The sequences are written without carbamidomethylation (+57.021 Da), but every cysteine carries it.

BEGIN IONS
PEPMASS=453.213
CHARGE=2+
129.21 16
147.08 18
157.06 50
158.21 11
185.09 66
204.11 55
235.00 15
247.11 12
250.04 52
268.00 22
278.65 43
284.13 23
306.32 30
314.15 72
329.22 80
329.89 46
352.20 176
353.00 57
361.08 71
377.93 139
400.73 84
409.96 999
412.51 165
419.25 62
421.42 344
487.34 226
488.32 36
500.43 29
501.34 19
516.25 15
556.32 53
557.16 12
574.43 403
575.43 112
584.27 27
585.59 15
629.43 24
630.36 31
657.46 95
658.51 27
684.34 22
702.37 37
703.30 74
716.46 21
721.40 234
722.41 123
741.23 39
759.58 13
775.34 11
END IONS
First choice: SPM[+15.9949]SPWGK [99%]
Mods: oxidation on M3
Formula: C40H60N10O12S
Theoretical neutral mass: 904.4113 Da
Share of listed intensity explained: 66%
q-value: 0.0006
Protein match: Large ribosomal subunit protein uL2 (rplB, P42919)
Location: 245-252
Species: Bacillus subtilis
Residues whose order the peaks leave open: G7-K8
Fragment ions:
- 129.21: y1-H2O
- 157.06: a2
- 185.09: b2
- 204.11: y2
- 314.15: b3-H2O
- 352.20: y6-H2O^2+
- 400.73: y7-H2O^2+
- 409.96: y7^2+
- 419.25: b4
- 487.34: y4
- 516.25: b5
- 556.32: y5-H2O
- 557.16: y5-H2O M+1
- 574.43: y5
- 575.43: y5 M+1
- 684.34: b6-H2O
- 702.37: b6
- 703.30: y6-H2O
- 721.40: y6
- 722.41: y6 M+1

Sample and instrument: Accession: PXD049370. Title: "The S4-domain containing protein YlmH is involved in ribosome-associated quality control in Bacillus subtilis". In terms of species, the sample is from Bacillus subtilis subsp. subtilis str. 168. Sample conditions: strain: 168; material: cells; medium: LB; extract: anti-FLAG affinity pull-down, in-gel tryptic digest. Cleavage enzyme: trypsin. Instrument used: Q Exactive Plus. MS2 resolution: low (0.5 m/z tolerance).